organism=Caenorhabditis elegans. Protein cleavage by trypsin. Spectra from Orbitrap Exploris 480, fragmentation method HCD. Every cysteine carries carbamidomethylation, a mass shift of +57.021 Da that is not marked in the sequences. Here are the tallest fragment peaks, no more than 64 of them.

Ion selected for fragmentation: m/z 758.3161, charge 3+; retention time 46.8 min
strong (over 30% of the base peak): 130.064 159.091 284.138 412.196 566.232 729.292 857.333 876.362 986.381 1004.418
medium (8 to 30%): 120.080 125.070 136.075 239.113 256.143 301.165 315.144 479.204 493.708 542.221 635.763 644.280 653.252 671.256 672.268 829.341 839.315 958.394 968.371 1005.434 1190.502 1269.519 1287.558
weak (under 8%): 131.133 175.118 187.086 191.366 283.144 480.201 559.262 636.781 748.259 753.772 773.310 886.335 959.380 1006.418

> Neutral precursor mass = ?
Applying (m/z − 1.00728) × 3 yields 2271.926 Da.

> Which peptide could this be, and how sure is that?
1. THTDSEWEPWQFYSGSCR [firm]

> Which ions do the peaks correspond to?
- y7, 876.36
- b8, 986.38
- y6, 729.29
- y5, 566.23
- y8, 1004.42
- int. PWQ, 412.20
- int. PW, 284.14
- Imm-W, 159.09
- b7, 857.33
- b6, 671.26
- y10, 1287.56
- y4, 479.20
- y10(2+), 644.28
- int. PW-CO, 256.14
- b2, 239.11
- Imm-Y, 136.08
- y9, 1190.50
- b8-H2O, 968.37
- Imm-F, 120.08
- b6-H2O, 653.25
- y8-H2O(2+), 493.71
- b5, 542.22
- y10-NH3(2+), 635.76
- y15-H2O(2+), 958.39
- b10, 1269.52
- int. WQ, 315.14
- a7, 829.34
- b7-H2O, 839.32
- int. PWQF, 559.26
- y1, 175.12

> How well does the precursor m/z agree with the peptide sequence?
Computed m/z 758.3166, giving -0.7 ppm error.

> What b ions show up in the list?
b2, b5, b6, b7, b8 and b10.

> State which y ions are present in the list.
y1, y4, y5, y6, y7, y8, y9 and y10.

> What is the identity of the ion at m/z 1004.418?
The peak at m/z 1004.418 comes from y8, that is, the last 8 residues (QFYSGSCR), charge 1+.